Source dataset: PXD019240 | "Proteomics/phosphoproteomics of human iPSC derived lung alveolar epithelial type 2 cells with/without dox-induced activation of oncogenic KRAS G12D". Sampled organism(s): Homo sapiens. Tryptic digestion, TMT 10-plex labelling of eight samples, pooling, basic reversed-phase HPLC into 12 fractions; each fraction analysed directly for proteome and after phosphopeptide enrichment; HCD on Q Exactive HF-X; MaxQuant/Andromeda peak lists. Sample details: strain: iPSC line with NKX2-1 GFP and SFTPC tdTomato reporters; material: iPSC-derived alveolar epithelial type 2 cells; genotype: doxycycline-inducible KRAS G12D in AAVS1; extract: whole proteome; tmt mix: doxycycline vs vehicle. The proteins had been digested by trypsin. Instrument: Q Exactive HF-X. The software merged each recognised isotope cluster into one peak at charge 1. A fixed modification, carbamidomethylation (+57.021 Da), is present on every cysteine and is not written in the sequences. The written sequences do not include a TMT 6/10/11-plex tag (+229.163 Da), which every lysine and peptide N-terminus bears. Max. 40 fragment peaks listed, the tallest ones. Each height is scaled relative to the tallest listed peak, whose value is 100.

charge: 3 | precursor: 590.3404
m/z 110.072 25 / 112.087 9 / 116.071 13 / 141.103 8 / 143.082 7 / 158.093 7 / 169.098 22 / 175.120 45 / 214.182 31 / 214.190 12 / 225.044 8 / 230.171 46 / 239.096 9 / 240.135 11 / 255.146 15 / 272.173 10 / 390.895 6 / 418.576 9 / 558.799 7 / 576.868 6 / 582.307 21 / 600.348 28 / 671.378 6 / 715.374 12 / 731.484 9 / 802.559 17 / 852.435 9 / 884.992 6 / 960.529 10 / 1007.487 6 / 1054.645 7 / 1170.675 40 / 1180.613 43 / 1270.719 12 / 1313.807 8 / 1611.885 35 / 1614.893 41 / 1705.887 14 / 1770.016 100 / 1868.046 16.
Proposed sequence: KGSVSHDTVQPR (99%)
Modified residues: only the fixed ones
Elemental formula: C70[13C]8H131N21[15N]2O23
Mass error: -0.2 ppm
Share of listed intensity explained: 31%
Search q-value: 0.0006
From protein: RalBP1-associated Eps domain-containing protein 1 (REPS1, Q96D71)
Location: 141-152
Measured neutral mass: 1767.999 Da
Ion assignments:
m/z 110.072 25 <immonium H> / 112.087 9 <immonium R-NH3> / 116.071 13 <unknown> / 141.103 8 <unknown> / 143.082 7 <unknown> / 158.093 7 <y1-NH3> / 169.098 22 <unknown> / 175.120 45 <y1> / 214.182 31 <unknown> / 214.190 12 <unknown> / 225.044 8 <unknown> / 230.171 46 <cleaved tag> / 239.096 9 <unknown> / 240.135 11 <unknown> / 255.146 15 <y2-NH3> / 272.173 10 <y2> / 390.895 6 <unknown> / 418.576 9 <unknown> / 558.799 7 <unknown> / 576.868 6 <unknown> / 582.307 21 <unknown> / 600.348 28 <y5> / 671.378 6 <unknown> / 715.374 12 <y6> / 731.484 9 <b3> / 802.559 17 <unknown> / 852.435 9 <y7> / 884.992 6 <unknown> / 960.529 10 <unknown> / 1007.487 6 <unknown> / 1054.645 7 <b6> / 1170.675 40 <unknown> / 1180.613 43 <unknown> / 1270.719 12 <b8> / 1313.807 8 <unknown> / 1611.885 35 <unknown> / 1614.893 41 <unknown> / 1705.887 14 <unknown> / 1770.016 100 <unknown> / 1868.046 16 <unknown>.